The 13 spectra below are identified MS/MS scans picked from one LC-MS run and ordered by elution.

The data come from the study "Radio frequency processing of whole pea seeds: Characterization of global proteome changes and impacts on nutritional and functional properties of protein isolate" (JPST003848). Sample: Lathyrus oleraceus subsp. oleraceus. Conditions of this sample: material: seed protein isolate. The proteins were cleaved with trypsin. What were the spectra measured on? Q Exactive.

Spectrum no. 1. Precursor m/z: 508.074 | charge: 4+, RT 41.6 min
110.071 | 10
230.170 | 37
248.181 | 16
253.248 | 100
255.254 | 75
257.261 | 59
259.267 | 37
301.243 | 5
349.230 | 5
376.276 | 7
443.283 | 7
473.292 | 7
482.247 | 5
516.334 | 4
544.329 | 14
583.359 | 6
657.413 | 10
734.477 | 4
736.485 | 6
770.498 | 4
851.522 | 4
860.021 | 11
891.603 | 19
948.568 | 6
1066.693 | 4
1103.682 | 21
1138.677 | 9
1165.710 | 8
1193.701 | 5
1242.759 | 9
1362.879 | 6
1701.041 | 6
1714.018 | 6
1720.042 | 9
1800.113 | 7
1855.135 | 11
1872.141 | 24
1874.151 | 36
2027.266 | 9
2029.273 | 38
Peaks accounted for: 376.276 = y1, 891.603 = y4, 1103.682 = y6, 1701.041 = y11, 443.283 = b2, 544.329 = b3, 657.413 = b4, 770.498 = b5, 1138.677 = b8, 1242.759 = y7-17, 734.477 = y9-18^2, 301.243 = a1, 516.334 = a3, 2029.273 = p, 230.170 = cleaved tag
Putative IDs:
  (+229.16)-VNTLIRPDGTK(+229.16)K(+229.16)	0.99

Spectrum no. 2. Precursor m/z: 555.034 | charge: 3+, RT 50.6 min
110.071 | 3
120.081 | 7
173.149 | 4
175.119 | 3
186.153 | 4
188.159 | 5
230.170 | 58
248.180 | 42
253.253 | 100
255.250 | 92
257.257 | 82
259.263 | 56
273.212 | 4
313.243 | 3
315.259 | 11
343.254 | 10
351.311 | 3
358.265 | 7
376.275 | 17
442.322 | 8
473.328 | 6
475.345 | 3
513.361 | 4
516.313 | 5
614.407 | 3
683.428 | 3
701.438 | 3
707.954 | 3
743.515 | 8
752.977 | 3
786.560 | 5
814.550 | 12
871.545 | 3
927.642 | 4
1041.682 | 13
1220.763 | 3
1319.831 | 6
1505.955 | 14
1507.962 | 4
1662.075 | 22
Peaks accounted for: 376.275 = y1, 475.345 = y2, 743.515 = b3, 814.550 = b4, 927.642 = b5, 1041.682 = b6, 358.265 = y1-18, 786.560 = a4, 120.081 = immonium F, 230.170 = cleaved tag
Putative IDs:
  (+229.16)-K(+229.16)GVAINFVK(+229.16)	0.90

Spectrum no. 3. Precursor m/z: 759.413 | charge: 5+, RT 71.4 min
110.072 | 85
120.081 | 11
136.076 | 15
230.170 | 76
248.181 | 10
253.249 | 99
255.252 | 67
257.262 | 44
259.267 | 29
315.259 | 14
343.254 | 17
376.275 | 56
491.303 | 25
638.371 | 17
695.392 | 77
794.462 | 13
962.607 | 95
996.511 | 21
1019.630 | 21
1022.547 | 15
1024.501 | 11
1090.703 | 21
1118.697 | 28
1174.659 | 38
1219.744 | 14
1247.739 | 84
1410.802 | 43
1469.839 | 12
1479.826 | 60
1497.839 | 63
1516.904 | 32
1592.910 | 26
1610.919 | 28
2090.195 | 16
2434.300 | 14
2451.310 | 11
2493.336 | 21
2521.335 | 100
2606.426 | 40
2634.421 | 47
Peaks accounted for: 376.275 = y1, 491.303 = y2, 638.371 = y3, 695.392 = y4, 794.462 = y5, 1022.547 = y8, 962.607 = b4, 1019.630 = b5, 1118.697 = b6, 1247.739 = b7, 1410.802 = b8, 1497.839 = b9, 1610.919 = b10, 2434.300 = b17, 2521.335 = b18, 2634.421 = b19, 1479.826 = b9-18, 1592.910 = b10-18, 1090.703 = a6, 1219.744 = a7, 1469.839 = a9, 2493.336 = a18, 2606.426 = a19, 110.072 = immonium H, 120.081 = immonium F, 136.076 = immonium Y, 230.170 = cleaved tag
Putative IDs:
  [+229.1629]-FK[+229.1629]LDGVEYSLPLNRPPC[+45.9877]SLHGGNVGFDK[+229.1629]	0.90

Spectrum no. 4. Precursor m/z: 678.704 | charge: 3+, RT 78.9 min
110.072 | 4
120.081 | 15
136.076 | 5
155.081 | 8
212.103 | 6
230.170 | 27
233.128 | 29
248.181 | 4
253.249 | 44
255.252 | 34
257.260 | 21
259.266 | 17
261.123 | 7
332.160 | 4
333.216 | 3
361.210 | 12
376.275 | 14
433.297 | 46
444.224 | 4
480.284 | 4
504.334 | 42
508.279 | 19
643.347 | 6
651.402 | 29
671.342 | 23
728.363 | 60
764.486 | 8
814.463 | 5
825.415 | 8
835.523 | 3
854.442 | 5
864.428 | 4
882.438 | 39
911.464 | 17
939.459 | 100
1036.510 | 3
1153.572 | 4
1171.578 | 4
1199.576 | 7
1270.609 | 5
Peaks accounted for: 376.275 = y1, 433.297 = y2, 504.334 = y3, 651.402 = y4, 764.486 = y5, 835.523 = y6, 361.210 = b1, 508.279 = b2, 671.342 = b3, 728.363 = b4, 825.415 = b5, 882.438 = b6, 939.459 = b7, 1036.510 = b8, 1199.576 = b9, 1270.609 = b10, 864.428 = b6-18, 333.216 = a1, 480.284 = a2, 643.347 = a3, 854.442 = a6, 911.464 = a7, 1171.578 = a9, 155.081 = GP internal, 212.103 = GPG internal, 233.128 = PY-28 internal, 261.123 = PY internal, 332.160 = PYA internal, 120.081 = immonium F, 136.076 = immonium Y, 230.170 = cleaved tag
Putative IDs:
  (+229.16)-MFYGPGGPYALFAGK(+229.16)	0.99

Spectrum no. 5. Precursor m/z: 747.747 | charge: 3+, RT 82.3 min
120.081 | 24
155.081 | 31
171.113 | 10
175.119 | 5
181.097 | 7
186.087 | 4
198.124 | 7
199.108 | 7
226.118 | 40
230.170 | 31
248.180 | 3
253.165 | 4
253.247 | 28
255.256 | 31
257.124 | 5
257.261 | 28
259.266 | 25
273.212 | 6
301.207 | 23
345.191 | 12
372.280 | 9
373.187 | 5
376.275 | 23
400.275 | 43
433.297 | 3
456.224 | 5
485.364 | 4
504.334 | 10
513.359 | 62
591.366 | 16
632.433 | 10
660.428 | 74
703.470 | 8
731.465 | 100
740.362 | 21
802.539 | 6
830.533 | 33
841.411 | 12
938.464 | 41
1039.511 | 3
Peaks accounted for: 376.275 = y1, 504.334 = y2, 591.366 = y3, 740.362 = y4, 841.411 = y5, 938.464 = y6, 1039.511 = y7, 301.207 = b1, 400.275 = b2, 513.359 = b3, 660.428 = b4, 731.465 = b5, 830.533 = b6, 273.212 = a1, 372.280 = a2, 485.364 = a3, 632.433 = a4, 703.470 = a5, 802.539 = a6, 155.081 = PG internal, 171.113 = AV internal, 181.097 = TP-18 internal, 199.108 = TP internal, 226.118 = PGA internal, 373.187 = PGAF internal, 120.081 = immonium F, 230.170 = cleaved tag
Putative IDs:
  [+229.1629]-AVLFAVPGAFTPTC[+45.9877]SQK[+229.1629]	0.90

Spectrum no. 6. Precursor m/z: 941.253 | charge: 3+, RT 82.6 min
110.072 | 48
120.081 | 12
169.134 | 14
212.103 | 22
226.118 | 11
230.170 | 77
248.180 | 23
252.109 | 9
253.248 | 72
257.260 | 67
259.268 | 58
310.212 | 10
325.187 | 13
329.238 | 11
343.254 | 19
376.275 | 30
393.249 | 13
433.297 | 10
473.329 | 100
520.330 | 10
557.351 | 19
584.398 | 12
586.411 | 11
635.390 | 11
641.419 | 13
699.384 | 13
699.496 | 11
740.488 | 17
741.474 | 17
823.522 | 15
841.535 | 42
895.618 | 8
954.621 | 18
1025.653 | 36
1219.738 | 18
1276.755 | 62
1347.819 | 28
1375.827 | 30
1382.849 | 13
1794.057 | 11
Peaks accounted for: 376.275 = y1, 473.329 = y2, 586.411 = y3, 699.496 = y4, 895.618 = y6, 343.254 = b1, 584.398 = b3, 641.419 = b4, 740.488 = b5, 841.535 = b6, 954.621 = b7, 1025.653 = b8, 1219.738 = b10, 1276.755 = b11, 1375.827 = b12, 823.522 = b6-18, 212.103 = PN internal, 252.109 = HGG internal, 310.212 = VLP internal, 325.187 = LPN internal, 110.072 = immonium H, 230.170 = cleaved tag
Putative IDs:
  (+229.16)-LLQGVTIAHGGVLPNINPVLLPK(+229.16)	0.99

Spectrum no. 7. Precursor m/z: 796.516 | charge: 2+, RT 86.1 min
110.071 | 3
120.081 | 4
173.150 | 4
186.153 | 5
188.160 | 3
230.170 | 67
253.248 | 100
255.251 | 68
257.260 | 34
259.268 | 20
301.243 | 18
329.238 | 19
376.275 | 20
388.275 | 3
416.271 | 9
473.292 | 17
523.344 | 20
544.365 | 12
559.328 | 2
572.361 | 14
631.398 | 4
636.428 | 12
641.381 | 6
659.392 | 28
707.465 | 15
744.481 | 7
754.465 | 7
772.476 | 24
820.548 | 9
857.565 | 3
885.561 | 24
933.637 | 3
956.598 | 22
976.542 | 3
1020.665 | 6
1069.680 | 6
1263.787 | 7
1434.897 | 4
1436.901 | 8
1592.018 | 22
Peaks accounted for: 376.275 = y1, 523.344 = y2, 636.428 = y3, 707.465 = y4, 820.548 = y5, 933.637 = y6, 1020.665 = y7, 1263.787 = y10, 329.238 = b1, 416.271 = b2, 473.292 = b3, 572.361 = b4, 659.392 = b5, 772.476 = b6, 885.561 = b7, 956.598 = b8, 1069.680 = b9, 641.381 = b5-18, 754.465 = b6-18, 301.243 = a1, 388.275 = a2, 544.365 = a4, 631.398 = a5, 744.481 = a6, 857.565 = a7, 1592.018 = p, 120.081 = immonium F, 230.170 = cleaved tag
Putative IDs:
  (+229.16)-VSGVSLLALFK(+229.16)	0.99

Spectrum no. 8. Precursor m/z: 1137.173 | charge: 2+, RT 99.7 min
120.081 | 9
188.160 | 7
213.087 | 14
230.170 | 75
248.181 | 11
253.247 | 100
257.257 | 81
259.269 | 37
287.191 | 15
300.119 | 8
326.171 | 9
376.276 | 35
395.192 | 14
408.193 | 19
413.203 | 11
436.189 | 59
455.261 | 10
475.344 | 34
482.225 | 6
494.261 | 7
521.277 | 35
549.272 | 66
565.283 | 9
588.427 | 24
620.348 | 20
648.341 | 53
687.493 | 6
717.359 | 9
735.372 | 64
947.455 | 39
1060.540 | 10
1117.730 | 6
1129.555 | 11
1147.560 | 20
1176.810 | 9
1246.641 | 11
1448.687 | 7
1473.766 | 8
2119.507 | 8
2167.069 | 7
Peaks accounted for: 376.276 = y1, 475.344 = y2, 588.427 = y3, 687.493 = y4, 287.191 = b1, 436.189 = b2, 549.272 = b3, 648.341 = b4, 735.372 = b5, 947.455 = b7, 1060.540 = b8, 1147.560 = b9, 1246.641 = b10, 1473.766 = b12, 717.359 = b5-18, 1129.555 = b9-18, 408.193 = a2, 521.277 = a3, 620.348 = a4, 213.087 = PD internal, 300.119 = SPD internal, 326.171 = PDL internal, 413.203 = SPDL internal, 230.170 = cleaved tag
Putative IDs:
  [+229.1629]-GC[+45.9877]IVSPDLSVLNLVIVK[+229.1629]	0.90

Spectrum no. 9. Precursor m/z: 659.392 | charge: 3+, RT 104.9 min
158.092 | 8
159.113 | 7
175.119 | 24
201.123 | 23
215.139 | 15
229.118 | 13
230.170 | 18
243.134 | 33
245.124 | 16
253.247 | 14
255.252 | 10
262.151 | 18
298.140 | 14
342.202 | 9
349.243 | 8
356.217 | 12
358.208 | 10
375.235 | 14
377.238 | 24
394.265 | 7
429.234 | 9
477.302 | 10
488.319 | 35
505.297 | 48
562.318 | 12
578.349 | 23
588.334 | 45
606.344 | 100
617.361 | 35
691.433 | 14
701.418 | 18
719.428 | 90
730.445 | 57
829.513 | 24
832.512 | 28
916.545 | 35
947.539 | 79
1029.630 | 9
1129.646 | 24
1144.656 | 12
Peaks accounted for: 175.119 = y1, 262.151 = y2, 375.235 = y3, 488.319 = y4, 617.361 = y5, 730.445 = y6, 829.513 = y7, 916.545 = y8, 1029.630 = y9, 1144.656 = y10, 377.238 = b1, 505.297 = b2, 606.344 = b3, 719.428 = b4, 832.512 = b5, 947.539 = b6, 158.092 = y1-17, 245.124 = y2-17, 358.208 = y3-17, 588.334 = b3-18, 701.418 = b4-18, 1129.646 = b8-18, 349.243 = a1, 477.302 = a2, 578.349 = a3, 691.433 = a4, 201.123 = LS internal, 215.139 = TL internal, 229.118 = ID internal, 243.134 = IE internal, 342.202 = LID internal, 356.217 = IEI internal, 429.234 = IDLS internal, 230.170 = cleaved tag
Putative IDs:
  (+229.16)-FQTLIDLSVIEILSR	0.99

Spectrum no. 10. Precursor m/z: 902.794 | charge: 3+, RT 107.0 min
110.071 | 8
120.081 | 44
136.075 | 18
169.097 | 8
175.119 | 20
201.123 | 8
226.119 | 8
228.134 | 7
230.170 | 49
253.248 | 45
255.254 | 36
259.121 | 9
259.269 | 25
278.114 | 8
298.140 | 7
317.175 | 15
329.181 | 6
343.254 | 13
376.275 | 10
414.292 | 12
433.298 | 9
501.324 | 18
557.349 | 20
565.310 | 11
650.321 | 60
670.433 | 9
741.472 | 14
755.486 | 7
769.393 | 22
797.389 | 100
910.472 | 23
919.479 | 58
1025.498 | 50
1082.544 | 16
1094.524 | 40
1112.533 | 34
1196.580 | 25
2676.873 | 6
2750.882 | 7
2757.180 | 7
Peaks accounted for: 175.119 = y1, 565.310 = y5, 919.479 = y8, 1082.544 = y9, 1196.580 = y10, 343.254 = b1, 414.292 = b2, 501.324 = b3, 650.321 = b4, 797.389 = b5, 910.472 = b6, 1025.498 = b7, 1112.533 = b8, 1094.524 = b8-18, 769.393 = a5, 169.097 = PA internal, 201.123 = SL internal, 228.134 = LN internal, 278.114 = NY internal, 329.181 = TLN internal, 120.081 = immonium F, 136.075 = immonium Y, 230.170 = cleaved tag
Putative IDs:
  [+229.1629]-LASC[+45.9877]FLDSLATLNYPAWGYGLR	0.90

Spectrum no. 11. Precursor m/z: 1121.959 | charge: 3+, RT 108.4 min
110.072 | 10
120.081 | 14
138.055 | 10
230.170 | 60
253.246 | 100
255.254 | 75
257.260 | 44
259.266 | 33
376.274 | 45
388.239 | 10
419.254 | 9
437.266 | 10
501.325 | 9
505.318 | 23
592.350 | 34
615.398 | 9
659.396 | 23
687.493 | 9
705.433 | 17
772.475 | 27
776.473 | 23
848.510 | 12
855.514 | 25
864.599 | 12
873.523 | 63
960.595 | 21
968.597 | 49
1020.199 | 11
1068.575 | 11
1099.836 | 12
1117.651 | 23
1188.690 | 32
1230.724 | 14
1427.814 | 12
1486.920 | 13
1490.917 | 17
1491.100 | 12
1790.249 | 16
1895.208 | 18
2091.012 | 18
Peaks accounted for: 376.274 = y1, 505.318 = y2, 592.350 = y3, 705.433 = y4, 776.473 = y5, 960.595 = y7, 1230.724 = y10, 388.239 = b2, 501.325 = b3, 659.396 = b5, 772.475 = b6, 873.523 = b7, 1117.651 = b9, 1188.690 = b10, 855.514 = b7-18, 968.597 = b8-18, 230.170 = cleaved tag
Putative IDs:
  (+229.16)-ASLGTLTIMASGTNDALTSVGNVLAALSEK(+229.16)	0.90

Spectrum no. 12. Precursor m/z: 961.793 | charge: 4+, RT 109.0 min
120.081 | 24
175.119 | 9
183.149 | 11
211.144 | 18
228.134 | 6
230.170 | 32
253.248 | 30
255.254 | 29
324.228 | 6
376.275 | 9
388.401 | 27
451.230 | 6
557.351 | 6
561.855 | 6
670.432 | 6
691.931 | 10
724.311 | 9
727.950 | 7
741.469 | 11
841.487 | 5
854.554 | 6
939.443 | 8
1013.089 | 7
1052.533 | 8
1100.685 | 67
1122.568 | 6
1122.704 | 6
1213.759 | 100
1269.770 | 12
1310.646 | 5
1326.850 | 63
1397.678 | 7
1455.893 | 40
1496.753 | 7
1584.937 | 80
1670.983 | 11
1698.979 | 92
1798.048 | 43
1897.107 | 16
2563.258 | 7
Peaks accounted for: 175.119 = y1, 724.311 = y6, 1122.568 = y10, 1310.646 = y12, 1397.678 = y13, 1496.753 = y14, 1100.685 = b6, 1213.759 = b7, 1326.850 = b8, 1455.893 = b9, 1584.937 = b10, 1698.979 = b11, 1798.048 = b12, 1897.107 = b13, 1013.089 = b14^2, 841.487 = b11-17^2, 1670.983 = a11, 183.149 = PL-28 internal, 211.144 = PL internal, 228.134 = NI internal, 324.228 = PLL internal, 230.170 = cleaved tag
Putative IDs:
  [+229.1629]-K[+229.1629]GQITNILEENVVQPLLVSTSAITLATEC[+45.9877]VR	0.90

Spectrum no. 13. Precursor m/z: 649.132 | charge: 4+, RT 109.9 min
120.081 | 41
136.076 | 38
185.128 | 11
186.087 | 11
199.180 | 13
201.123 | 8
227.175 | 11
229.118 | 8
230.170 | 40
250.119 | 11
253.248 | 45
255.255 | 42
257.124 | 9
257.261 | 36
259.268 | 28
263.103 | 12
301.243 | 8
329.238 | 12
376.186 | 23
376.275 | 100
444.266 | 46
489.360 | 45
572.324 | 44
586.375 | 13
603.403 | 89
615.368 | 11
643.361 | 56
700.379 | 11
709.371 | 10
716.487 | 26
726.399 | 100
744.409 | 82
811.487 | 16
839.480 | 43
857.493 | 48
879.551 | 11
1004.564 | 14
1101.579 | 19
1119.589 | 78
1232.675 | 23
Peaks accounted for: 376.275 = y1, 489.360 = y2, 603.403 = y3, 716.487 = y4, 879.551 = y5, 329.238 = b1, 444.266 = b2, 572.324 = b3, 643.361 = b4, 744.409 = b5, 857.493 = b6, 1004.564 = b7, 1119.589 = b8, 1232.675 = b9, 586.375 = y3-17, 726.399 = b5-18, 839.480 = b6-18, 1101.579 = b8-18, 301.243 = a1, 615.368 = a4, 185.128 = LA internal, 186.087 = AN internal, 199.180 = LI-28 internal, 201.123 = DL-28 internal, 227.175 = LI internal, 229.118 = DL internal, 257.124 = AAN internal, 263.103 = FD internal, 376.186 = LFD internal, 120.081 = immonium F, 136.076 = immonium Y, 230.170 = cleaved tag
Putative IDs:
  (+229.16)-VDQATLFDLILAANYLNIK(+229.16)	0.99